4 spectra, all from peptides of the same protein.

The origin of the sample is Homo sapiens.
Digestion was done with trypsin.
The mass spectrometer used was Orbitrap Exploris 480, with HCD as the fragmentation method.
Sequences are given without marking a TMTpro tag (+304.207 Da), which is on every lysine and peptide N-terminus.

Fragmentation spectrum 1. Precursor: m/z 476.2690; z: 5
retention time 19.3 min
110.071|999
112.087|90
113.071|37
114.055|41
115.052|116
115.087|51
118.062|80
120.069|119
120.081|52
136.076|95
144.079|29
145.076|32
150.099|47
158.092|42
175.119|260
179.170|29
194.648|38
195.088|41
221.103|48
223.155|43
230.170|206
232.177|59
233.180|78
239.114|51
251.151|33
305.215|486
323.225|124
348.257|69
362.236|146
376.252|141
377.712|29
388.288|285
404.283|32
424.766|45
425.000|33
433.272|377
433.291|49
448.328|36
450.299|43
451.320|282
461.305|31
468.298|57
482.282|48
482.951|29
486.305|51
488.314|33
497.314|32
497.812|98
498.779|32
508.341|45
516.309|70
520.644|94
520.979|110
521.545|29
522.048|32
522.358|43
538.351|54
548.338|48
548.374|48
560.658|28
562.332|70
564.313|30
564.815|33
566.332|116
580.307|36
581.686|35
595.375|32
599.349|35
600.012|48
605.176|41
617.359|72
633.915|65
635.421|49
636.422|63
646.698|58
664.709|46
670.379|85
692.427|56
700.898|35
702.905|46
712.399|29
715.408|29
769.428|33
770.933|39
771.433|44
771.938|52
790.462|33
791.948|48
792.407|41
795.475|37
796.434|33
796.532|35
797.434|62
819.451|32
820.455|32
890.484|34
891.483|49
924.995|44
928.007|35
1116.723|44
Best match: AGM(+15.99)THIVREVDRPGSK
P(correct): 0.99
Other contenders: none found
What each peak is: 110.071 (immonium H); 305.215 (intact tag); 433.272 (b2); 451.320 (y1); 376.252 (b1); 566.332 (y12^3); 520.979 (y11^3 iso1); 520.644 (y11^3); 112.087 (immonium R-NH3); 617.359 (b4-CH4SO); 516.309 (b3-CH4SO); 348.257 (a1); 692.427 (y4); 538.351 (y2); 482.282 (y6^2); 600.012 (y13^3); 424.766 (y5^2); 580.307 (b3); 595.375 (y3); 715.408 (y10-NH3^2); 482.951 (y10^3)

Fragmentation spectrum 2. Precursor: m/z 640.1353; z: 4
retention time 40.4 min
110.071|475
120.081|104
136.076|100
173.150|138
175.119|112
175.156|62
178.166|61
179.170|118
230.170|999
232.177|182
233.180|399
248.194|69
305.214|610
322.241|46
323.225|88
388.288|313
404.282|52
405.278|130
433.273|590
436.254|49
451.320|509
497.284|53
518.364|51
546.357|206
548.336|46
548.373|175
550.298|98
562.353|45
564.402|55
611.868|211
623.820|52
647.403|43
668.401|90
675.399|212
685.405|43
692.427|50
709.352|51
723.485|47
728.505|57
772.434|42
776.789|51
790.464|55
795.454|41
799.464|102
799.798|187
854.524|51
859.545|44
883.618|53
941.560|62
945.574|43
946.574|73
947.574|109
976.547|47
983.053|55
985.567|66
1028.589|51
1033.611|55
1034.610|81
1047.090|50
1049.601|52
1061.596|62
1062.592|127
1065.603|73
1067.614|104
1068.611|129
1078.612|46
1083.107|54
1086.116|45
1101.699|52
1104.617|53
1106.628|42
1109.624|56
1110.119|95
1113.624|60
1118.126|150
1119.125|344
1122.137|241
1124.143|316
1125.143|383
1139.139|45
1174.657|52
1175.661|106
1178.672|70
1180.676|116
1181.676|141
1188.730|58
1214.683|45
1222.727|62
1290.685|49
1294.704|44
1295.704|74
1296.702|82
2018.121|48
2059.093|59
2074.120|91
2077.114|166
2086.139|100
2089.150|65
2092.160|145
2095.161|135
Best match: QLEKDFSSMKK
P(correct): 0.99
Other contenders: none found
What each peak is: 305.214 (intact tag); 433.273 (b1); 451.320 (y1); 675.399 (b3); 611.868 (b5^2); 546.357 (b2); 405.278 (a1); 120.081 (immonium F); 668.401 (y6^2); 1222.727 (b5); 1188.730 (y5); 883.618 (y2); 1101.699 (y4); 518.364 (a2); 647.403 (a3); 685.405 (b6^2); 772.434 (b8^2)

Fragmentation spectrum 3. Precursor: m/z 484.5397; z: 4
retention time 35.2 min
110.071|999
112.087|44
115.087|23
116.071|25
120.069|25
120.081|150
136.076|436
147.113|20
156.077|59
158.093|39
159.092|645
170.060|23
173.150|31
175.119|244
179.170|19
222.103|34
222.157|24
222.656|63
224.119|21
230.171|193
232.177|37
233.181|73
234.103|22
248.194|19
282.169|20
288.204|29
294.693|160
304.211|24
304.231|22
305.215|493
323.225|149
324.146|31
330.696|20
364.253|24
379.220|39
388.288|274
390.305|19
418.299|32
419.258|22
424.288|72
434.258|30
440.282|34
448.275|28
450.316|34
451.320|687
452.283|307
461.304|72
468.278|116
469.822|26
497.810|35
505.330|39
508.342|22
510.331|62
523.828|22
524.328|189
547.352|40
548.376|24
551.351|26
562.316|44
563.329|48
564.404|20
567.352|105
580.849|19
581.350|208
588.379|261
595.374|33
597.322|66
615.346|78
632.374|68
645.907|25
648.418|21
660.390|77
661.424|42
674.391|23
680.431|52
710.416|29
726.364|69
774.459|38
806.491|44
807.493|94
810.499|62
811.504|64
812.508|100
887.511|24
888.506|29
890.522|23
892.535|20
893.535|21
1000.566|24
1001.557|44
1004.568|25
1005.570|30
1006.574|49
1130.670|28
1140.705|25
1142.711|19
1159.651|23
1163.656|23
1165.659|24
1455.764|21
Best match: FYKNWHK
P(correct): 0.99
Other contenders: none found
What each peak is: 110.071 (immonium H); 451.320 (y1); 159.092 (immonium W); 305.215 (intact tag); 136.076 (immonium Y); 452.283 (b1); 588.379 (y2); 581.350 (b4^2); 524.328 (b3^2); 294.693 (y2^2); 120.081 (immonium F); 615.346 (b2); 424.288 (a1); 547.352 (internal KN); 379.220 (y3-NH3^2); 774.459 (y3); 324.146 (internal WH); 710.416 (internal YKN); 888.506 (y4); 674.391 (b5^2)

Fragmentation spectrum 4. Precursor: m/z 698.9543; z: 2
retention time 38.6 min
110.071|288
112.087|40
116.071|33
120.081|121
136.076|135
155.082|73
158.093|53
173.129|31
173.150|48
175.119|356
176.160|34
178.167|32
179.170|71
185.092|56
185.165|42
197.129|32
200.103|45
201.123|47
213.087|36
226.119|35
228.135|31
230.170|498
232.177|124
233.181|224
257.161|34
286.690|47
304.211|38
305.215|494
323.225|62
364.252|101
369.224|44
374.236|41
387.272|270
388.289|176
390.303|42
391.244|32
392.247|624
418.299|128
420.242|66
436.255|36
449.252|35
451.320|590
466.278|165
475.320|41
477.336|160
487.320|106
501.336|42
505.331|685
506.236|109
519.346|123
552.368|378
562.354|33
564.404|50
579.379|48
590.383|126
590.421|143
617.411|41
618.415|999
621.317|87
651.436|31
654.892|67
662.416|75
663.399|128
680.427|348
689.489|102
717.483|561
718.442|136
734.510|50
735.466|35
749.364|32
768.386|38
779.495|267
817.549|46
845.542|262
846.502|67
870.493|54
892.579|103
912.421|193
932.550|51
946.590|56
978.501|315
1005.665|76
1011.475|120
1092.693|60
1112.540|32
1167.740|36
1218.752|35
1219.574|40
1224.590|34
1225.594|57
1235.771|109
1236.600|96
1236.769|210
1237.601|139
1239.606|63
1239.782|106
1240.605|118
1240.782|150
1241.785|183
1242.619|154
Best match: SLLVQTK
P(correct): 0.99
Other contenders: none found
What each peak is: 618.415 (b3); 505.331 (b2); 392.247 (b1); 451.320 (y1); 717.483 (b4); 305.215 (intact tag); 552.368 (y2); 680.427 (y3); 779.495 (y4); 845.542 (b5); 477.336 (a2); 590.421 (a3); 663.399 (y3-NH3); 487.320 (b2-H2O); 892.579 (y5); 689.489 (a4); 364.252 (a1); 1005.665 (y6); 662.416 (y3-H2O); 946.590 (b6); 817.549 (a5); 228.135 (internal VQ)

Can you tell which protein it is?
Large ribosomal subunit protein uL3 (RPL3, P39023).

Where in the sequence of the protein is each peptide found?
AGMTHIVREVDRPGSK (51-66), FYKNWHK (118-124), QLEKDFSSMKK (145-155), SLLVQTK (350-356).

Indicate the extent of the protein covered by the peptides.
Covered: 41 of 403 residues = 10%.